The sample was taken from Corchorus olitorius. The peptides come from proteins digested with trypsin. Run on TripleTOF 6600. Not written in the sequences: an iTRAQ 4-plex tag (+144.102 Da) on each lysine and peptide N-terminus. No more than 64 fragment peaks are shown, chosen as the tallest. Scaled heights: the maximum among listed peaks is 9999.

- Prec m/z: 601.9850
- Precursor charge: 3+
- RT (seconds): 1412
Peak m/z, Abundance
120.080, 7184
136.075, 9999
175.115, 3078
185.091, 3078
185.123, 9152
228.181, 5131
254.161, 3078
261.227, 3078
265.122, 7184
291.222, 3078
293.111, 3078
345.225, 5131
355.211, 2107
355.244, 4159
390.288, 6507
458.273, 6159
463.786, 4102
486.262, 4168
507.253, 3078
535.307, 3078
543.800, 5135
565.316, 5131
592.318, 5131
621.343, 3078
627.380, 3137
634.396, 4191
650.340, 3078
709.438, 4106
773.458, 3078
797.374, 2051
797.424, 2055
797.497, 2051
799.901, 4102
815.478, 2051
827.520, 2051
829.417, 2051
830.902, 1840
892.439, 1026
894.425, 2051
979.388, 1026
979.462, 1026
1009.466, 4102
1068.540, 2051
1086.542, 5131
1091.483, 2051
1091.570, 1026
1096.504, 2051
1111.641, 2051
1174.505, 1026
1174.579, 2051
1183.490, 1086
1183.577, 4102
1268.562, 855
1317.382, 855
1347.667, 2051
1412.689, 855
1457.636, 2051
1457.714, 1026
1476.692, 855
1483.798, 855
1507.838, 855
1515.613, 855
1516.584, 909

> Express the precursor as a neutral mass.
1802.933 Da = 3 × (m/z − 1.00728).

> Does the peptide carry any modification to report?
No, none to report.

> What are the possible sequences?
  ALEYPDFDKFDR: high, 90%

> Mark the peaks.
* 120.080 = imm F
* 136.075 = imm Y
* 175.115 = y1
* 355.211 = y4 2+
* 458.273 = b3
* 486.262 = y6 2+
* 535.307 = FDK internal
* 592.318 = y8 2+
* 621.343 = b4
* 650.340 = DFDK internal
* 709.438 = y4
* 1068.540 = y7-H2O
* 1086.542 = y7
* 1183.577 = y8
* 1457.714 = y10-H2O

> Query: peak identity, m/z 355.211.
mz=355.211; ion=y4 2+; description=the last 4 residues (KFDR), charge 2+